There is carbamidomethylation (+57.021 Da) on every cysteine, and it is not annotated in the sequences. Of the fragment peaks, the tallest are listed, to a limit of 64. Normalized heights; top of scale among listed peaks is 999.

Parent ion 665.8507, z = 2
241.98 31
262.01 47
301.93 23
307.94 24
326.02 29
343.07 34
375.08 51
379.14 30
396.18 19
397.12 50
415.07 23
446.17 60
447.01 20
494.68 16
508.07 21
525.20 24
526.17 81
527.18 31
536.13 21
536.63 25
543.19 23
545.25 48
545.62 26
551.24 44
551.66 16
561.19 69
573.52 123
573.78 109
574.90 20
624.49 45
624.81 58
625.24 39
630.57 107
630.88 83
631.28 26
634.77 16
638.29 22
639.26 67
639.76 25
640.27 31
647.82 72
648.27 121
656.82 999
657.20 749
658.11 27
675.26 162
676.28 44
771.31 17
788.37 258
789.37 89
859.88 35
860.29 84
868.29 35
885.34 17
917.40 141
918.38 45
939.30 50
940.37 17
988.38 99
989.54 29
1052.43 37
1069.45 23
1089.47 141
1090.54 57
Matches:
#1 QLTAELNDALSR (0.99)
Modified residues: none
Elemental formula: C55H95N17O21
Mass error: -1.5 ppm
Matched intensity: 59%
Neutral mass: 1329.687 Da
Fragment ions: 262.01 y2, 375.08 y3, 446.17 y4, 561.19 y5, 675.26 y6, 788.37 y7, 917.40 y8, 988.38 y9, 1089.47 y10, 545.25 y10 2+, 241.98 b2, 343.07 b3, 885.34 b8, 1069.45 b10, 771.31 y7-NH3, 326.02 b3-NH3, 396.18 b4-H2O, 397.12 b4-NH3, 525.20 b5-H2O, 526.17 b5-NH3, 638.29 b6-H2O, 639.26 b6-NH3, 868.29 b8-NH3, 939.30 b9-NH3, 1052.43 b10-NH3, 656.82 precursor-H2O 2+, 447.01 y4 isotope, 527.18 b5-NH3 isotope, 676.28 y6 isotope, 789.37 y7 isotope, 918.38 y8 isotope, 940.37 b9-NH3 isotope, 989.54 y9 isotope, 1090.54 y10 isotope

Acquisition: Sample: Rhizobium cf. leguminosarum. Recorded for this sample: material: whole cell lysate; treatment: sulfoquinovose. The protease here was trypsin. Fragmentation was carried out by CID, with LTQ Orbitrap Elite as the instrument. The fragment scans are low resolution (about ±0.5 m/z).